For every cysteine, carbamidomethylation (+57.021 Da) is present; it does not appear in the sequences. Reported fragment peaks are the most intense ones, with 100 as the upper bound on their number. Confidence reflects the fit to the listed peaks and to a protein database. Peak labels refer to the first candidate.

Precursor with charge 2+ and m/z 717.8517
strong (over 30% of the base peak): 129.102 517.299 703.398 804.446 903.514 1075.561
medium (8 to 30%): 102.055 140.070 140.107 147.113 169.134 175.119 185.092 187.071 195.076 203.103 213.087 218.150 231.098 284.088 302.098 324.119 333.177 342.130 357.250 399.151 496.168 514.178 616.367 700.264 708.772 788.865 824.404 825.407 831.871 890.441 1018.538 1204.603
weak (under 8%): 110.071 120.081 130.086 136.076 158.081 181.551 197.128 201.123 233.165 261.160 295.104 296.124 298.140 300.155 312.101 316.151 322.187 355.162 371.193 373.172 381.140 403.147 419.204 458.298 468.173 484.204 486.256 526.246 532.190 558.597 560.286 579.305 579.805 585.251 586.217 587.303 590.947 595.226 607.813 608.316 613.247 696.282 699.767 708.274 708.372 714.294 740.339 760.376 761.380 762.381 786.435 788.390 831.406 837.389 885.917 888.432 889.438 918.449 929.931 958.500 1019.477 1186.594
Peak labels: y1 +K 147.113; y2 +A 218.150; y3 +D 333.177; y4 +K[Propionyl] 517.299; y5 +V 616.367; y6 +S 703.398; y7 +T 804.446; y8 +V 903.514; y9 +D 1018.538; y10 +G 1075.561; y11 +E 1204.603; b2 +ET 231.098; b5 +EGD 532.190; y1-H2O 129.102; y1-NH3 130.086; y2-NH3 201.123; y3-NH3 316.151; y7-H2O 786.435; y11-H2O 1186.594; b2-H2O 213.087; b3-H2O 342.130; b4-H2O 399.151; b5-H2O 514.178; b6-H2O 613.247; b7-H2O 714.294; a1 102.055; a2 203.103; internal EG 187.071; internal EGD-H2O 284.088; internal K[Propionyl]D 300.155; internal EGD 302.098; internal K[Propionyl]DA 371.193; internal GDVT 373.172; internal TEGD 403.147; internal SVK[Propionyl]D 486.256
Assignment: ETEGDVTSVK[Propionyl]DAK
Estimated probability: 90%
Competing matches: nothing close
PTMs: propionylation on K10
Molecular formula: C59H99N15O26
Calculated monoisotopic mass: 1433.6886 Da
Matched intensity: 59%
Cleavages seen: 11 of 12
Protein: T-complex protein 1 subunit theta (CCT8, P50990)
Position in protein: 226-238
Protein's organism: Homo sapiens
Order not shown by the fragments: E1-T2

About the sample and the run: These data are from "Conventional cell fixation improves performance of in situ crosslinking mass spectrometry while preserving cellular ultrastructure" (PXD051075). Species listed for the study: Escherichia coli and Homo sapiens. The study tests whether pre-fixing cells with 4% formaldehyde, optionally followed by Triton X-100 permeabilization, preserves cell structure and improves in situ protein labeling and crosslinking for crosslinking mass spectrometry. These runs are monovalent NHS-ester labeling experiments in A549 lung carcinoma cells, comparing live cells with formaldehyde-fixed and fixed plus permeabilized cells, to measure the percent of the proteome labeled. Conditions of this sample: strain: A549; material: cells; treatment: no fixation; dose: 1 mM labeling reagent; time: 30 min labeling; medium: Ham's F-12K with 10% FBS. Digestion enzyme: trypsin. Spectra from Orbitrap Eclipse, fragmentation method HCD.